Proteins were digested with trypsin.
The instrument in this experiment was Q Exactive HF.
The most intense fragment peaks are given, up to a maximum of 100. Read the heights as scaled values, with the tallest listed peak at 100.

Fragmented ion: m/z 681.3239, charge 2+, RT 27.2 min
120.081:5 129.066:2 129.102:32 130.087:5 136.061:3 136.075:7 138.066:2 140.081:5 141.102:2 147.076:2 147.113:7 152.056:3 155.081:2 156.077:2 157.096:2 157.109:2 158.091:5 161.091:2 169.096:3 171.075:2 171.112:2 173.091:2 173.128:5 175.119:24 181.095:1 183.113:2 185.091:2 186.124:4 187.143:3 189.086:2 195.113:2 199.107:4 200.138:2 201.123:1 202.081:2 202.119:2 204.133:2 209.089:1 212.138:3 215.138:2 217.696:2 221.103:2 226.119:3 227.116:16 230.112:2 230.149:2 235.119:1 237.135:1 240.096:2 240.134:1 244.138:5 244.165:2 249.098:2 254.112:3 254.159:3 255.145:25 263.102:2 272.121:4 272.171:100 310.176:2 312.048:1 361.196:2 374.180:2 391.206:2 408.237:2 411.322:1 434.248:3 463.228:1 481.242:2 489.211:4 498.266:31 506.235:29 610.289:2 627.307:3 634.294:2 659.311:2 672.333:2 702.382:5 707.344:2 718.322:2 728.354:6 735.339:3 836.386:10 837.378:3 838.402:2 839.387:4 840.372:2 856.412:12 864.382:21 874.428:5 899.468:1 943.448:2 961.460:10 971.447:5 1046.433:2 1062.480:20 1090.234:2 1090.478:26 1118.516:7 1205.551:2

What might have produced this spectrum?
SRFDQTEPEPR
How sure: 0.99
Lower-ranked matches: n/a

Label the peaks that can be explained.
y1 = 175.119, y2 = 272.171, y4 = 498.266, y5 = 627.307, y6 = 728.354, y7 = 856.412, y8 = 971.447, y9 = 1118.516, b2 = 244.138, b3 = 391.206, b4 = 506.235, b5 = 634.294, b6 = 735.339, b7 = 864.382, b9 = 1090.478, y1-18 = 157.109, y1-17 = 158.091, y2-18 = 254.159, y2-17 = 255.145, y4-17 = 481.242, y5-17 = 610.289, y7-18 = 838.402, y7-17 = 839.387, b2-17 = 227.116, b3-17 = 374.180, b4-17 = 489.211, b6-17 = 718.322, a6 = 707.344, a7 = 836.386, a9 = 1062.480, int(QT-28) = 202.119, int(QT) = 230.112, int(FD) = 263.102, immonium F = 120.081

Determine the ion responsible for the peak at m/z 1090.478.
m/z 1090.478, ion b9, the first 9 residues (SRFDQTEPE), charge 1+.

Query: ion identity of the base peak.
The peak at m/z 272.171 comes from y2, that is, the last 2 residues (PR), charge 1+.